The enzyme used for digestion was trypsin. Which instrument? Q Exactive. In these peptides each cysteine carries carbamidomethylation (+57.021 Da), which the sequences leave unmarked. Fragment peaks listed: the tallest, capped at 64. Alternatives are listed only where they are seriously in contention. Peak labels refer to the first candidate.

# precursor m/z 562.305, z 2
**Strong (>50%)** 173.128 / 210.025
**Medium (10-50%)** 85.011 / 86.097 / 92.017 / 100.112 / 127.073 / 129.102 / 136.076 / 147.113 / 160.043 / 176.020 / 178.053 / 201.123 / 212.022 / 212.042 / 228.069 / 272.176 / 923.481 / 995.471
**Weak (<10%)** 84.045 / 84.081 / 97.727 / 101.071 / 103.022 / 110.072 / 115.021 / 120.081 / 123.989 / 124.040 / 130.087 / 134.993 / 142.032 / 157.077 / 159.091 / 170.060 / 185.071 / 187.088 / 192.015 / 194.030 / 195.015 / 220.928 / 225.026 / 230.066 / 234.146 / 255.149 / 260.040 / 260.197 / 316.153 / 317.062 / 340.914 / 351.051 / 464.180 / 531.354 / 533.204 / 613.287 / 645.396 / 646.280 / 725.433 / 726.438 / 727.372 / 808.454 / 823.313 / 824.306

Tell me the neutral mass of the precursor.
1122.595 Da, the result of (m/z minus 1.00728) times 2.

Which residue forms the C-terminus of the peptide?
K (lysine).

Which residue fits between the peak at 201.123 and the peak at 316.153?
The gap is 115.030, which matches aspartate (D), residue mass 115.027.

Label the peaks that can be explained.
84.081 → immonium K-NH3
86.097 → immonium L/I
129.102 → y1-H2O+
130.087 → y1-NH3+
136.076 → immonium Y
147.113 → y1+
173.128 → a2+
201.123 → b2+
260.197 → y2+
316.153 → b3+
464.180 → internal DYNA
531.354 → y5+
645.396 → y6+
646.280 → b6-H2O+
808.454 → y7+
923.481 → y8+

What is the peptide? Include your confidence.
1. TVDYNASIIK, probability 0.99